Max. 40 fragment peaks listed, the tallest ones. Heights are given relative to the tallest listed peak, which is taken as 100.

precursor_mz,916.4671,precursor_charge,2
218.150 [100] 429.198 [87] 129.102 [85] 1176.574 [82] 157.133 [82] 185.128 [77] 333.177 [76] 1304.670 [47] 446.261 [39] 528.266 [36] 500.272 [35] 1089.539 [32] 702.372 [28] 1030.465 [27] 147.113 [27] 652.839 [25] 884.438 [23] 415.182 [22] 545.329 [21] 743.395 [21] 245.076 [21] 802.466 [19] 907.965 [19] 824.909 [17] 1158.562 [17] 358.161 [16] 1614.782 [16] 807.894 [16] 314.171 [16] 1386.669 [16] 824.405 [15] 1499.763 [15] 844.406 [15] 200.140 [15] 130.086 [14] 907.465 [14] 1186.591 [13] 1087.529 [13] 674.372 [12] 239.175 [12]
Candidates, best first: {"ALEDVKSGDDKEVIDAK": "99%"}
Modified residues: none | Elemental formula: C77H130N20O31 | Calculated mass: 1830.9211 Da | Share of listed intensity explained: 92% | Backbone bonds with an ion: 13 of 16 | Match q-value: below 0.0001 | Organism: Aliivibrio salmonicida
Labelled peaks:
218.150 [100][y_2] 429.198 [87][b_4] 129.102 [85][y_1-H2O] 1176.574 [82][y_11] 157.133 [82][a_2] 185.128 [77][b_2] 333.177 [76][y_3] 1304.670 [47][y_12] 446.261 [39][y_4] 528.266 [36][b_5] 500.272 [35][a_5] 1089.539 [32][y_10] 702.372 [28][y_13²⁺] 1030.465 [27][b_10] 147.113 [27][y_1] 652.839 [25][y_12²⁺] 884.438 [23][?] 415.182 [22][?] 545.329 [21][y_5] 743.395 [21][b_7] 245.076 [21][int(ED)] 802.466 [19][y_7] 907.965 [19][p-H2O²⁺ M+1] 824.909 [17][y_15²⁺ M+1] 1158.562 [17][b_11] 358.161 [16][int(LED)] 1614.782 [16][b_15] 807.894 [16][b_15²⁺] 314.171 [16][b_3] 1386.669 [16][b_13] 824.405 [15][y_15²⁺] 1499.763 [15][b_14] 844.406 [15][?] 200.140 [15][y_2-H2O] 130.086 [14][y_1-NH3] 907.465 [14][p-H2O²⁺] 1186.591 [13][?] 1087.529 [13][?] 674.372 [12][y_6] 239.175 [12][?]

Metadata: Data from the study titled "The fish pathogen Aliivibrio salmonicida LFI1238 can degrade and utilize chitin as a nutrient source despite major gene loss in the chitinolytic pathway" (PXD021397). This sample is of Aliivibrio salmonicida LFI1238 origin. Recorded for this sample: strain: LFI1238; medium: minimal medium with 1% beta-chitin as sole carbon source; time: mid-exponential phase. The digest was prepared with trypsin. Instrument: Q Exactive; fragmentation: HCD.